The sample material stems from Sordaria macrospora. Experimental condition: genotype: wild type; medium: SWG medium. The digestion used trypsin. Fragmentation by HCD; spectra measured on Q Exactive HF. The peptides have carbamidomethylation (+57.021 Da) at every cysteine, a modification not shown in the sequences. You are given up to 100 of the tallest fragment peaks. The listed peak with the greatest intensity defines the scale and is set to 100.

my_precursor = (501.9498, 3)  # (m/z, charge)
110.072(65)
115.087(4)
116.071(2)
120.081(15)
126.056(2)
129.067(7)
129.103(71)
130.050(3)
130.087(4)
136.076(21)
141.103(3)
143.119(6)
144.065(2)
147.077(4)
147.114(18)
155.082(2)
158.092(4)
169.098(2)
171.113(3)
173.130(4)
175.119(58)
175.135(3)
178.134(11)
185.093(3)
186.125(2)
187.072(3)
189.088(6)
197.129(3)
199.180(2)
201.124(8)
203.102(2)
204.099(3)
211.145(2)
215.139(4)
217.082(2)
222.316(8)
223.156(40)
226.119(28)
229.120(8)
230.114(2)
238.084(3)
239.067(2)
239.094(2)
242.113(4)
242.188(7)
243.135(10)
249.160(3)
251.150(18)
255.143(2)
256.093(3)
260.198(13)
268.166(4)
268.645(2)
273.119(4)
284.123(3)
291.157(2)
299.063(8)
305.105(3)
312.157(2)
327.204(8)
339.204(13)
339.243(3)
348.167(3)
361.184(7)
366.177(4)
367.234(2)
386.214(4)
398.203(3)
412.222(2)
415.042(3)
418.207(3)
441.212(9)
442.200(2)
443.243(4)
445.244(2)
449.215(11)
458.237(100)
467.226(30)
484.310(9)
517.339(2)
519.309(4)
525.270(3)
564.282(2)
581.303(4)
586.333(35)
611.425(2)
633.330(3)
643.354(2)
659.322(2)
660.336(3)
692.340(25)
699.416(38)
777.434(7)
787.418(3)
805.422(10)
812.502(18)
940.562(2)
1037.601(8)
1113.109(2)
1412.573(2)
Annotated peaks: y_1 175.119, y_3 361.184, y_4 458.237, y_5 586.333, y_6 699.416, y_7 812.502, y_8 940.562, y_9++ 519.309, b_2 251.150, b_3 366.177, b_4 467.226, b_5 564.282, b_6 692.340, b_7 805.422, y_1-NH3 158.092, y_2-NH3 273.119, y_4-NH3 441.212, b_3-H2O 348.167, b_4-H2O 449.215, b_7-H2O 787.418, a_2 223.156, internal PA-CO 141.103, internal PA 169.098, internal AD 187.072, internal DT-CO 189.088, internal ID-CO 201.124, internal DT 217.082, internal PQ 226.119, internal ID 229.120, internal LK 242.188, internal PAD 284.123, internal PQL 339.204, internal KPAD 412.222, Imm-H 110.072
Shortlist:
* HIDTPQLLKPADR (confidence 99%)
Modifications: none
Formula: C66H110N20O20
Calculated mass: 1502.8205 Da
Mass error: +4.7 ppm
Cleavages seen: 10 of 12
Taxon: Sordaria macrospora
Residues whose order the peaks leave open: H1-I2, A11-D12